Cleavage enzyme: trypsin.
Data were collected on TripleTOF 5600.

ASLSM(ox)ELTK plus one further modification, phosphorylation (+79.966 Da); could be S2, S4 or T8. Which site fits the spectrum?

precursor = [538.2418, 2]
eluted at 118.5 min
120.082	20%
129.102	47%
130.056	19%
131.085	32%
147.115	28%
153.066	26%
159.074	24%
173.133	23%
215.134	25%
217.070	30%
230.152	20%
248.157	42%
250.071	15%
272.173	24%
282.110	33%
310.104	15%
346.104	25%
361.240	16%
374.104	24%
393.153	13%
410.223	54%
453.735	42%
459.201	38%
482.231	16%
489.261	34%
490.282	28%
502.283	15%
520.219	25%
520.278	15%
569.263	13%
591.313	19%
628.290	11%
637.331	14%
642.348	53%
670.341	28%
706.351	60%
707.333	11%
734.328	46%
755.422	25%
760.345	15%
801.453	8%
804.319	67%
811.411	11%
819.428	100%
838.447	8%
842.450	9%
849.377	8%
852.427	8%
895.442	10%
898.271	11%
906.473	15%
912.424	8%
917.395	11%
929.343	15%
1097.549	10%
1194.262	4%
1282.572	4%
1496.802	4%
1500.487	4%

Putting the modification on S4 matches b2 at 159.074, y7^2 at 459.201 and y6 at 804.319; putting it on S2 does not. Take y2 at 248.157, y3 at 361.240 and y4 at 490.282: this evidence fits S4 and not T8. The modification resides on S4; written in full, ASLS(ph)M(ox)ELTK.

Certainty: confident, 99%
Fragment matches: 819.428: y7-H3PO4, 804.319: y6, 706.351: y6-H3PO4, 410.223: y7-H3PO4^2, 129.102: y1-H2O, 248.157: y2, 453.735: y8-H3PO4^2, 459.201: y7^2, 147.115: y1, 490.282: y4, 159.074: b2, 230.152: y2-H2O, 361.240: y3, 929.343: b8, 917.395: y7